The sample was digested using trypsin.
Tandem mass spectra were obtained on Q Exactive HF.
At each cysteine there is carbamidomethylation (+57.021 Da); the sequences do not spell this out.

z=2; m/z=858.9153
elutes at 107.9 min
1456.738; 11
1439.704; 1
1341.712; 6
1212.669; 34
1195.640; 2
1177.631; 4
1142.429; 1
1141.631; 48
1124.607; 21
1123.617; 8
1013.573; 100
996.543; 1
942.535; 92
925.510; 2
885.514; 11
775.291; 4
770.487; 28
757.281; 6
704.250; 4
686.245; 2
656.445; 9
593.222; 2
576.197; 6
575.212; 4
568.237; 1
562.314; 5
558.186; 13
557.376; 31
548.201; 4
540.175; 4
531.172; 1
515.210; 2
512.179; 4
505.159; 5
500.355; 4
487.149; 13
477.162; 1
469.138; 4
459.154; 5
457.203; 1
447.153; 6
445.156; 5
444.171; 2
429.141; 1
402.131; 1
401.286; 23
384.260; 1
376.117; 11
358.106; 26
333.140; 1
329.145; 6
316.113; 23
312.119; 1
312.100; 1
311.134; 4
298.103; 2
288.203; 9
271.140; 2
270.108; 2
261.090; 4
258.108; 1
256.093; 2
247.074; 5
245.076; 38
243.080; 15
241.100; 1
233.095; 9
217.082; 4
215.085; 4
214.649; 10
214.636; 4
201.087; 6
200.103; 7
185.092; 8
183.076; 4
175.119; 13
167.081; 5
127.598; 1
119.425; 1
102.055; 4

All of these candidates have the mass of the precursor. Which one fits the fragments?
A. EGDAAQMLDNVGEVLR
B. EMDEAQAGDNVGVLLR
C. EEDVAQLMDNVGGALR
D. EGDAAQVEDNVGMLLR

B, sequence EMDEAQAGDNVGVLLR. Ion types: b and y; matched: 3 for A, 20 for B, 2 for C and 4 for D.

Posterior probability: 99%
Annotated peaks:
y10	1013.573
y9	942.535
y11	1141.631
int. DE	245.076
y12	1212.669
y5	557.376
y7	770.487
b3-H2O	358.106
int. DEA	316.113
y3	401.286
y11-NH3	1124.607
b2-H2O	243.080
b5-H2O	558.186
y1	175.119
b4-H2O	487.149
y8	885.514
y14	1456.738
b3	376.117
y6	656.445
a2	233.095
y2	288.203
y11-H2O	1123.617
int. AQ	200.103
int. MDEA	447.153
b7-H2O	757.281
b5	576.197
int. EA	201.087
int. EAQ	329.145
y13	1341.712
b4	505.159
y11-H2O++	562.314
int. MD	247.074
int. EAQ-H2O	311.134
y4	500.355
int. EA-H2O	183.076
b7	775.291
b6	704.250
b2	261.090
a1	102.055
int. DE-CO	217.082
a5	548.201
y12-NH3	1195.640
y9-NH3	925.510
b6-H2O	686.245
int. DEAQ	444.171
int. AQA	271.140
int. DEA-H2O	298.103
y14-NH3	1439.704
a4	477.162
y10-NH3	996.543
y3-NH3	384.260